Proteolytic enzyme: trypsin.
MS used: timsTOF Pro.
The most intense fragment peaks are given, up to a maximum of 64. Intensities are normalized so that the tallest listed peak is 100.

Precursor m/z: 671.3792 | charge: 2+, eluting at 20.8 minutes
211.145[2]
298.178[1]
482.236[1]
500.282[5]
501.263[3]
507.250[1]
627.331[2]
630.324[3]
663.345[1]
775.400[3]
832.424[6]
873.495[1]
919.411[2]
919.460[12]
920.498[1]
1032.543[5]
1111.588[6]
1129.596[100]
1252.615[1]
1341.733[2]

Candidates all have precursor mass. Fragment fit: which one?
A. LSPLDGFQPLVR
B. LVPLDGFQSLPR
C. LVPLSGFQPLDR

Option C, LVPLSGFQPLDR. The b and y ions that match come to 1 for A, 3 for B and 6 for C.

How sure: very strong
Assignments: 500.28 is y4+; 775.40 is y6+; 832.42 is y7+; 919.46 is y8+; 1032.54 is y9+; 1129.60 is y10+; 1111.59 is y10-H2O+; 211.15 is PL internal; 630.32 is PLSGFQ internal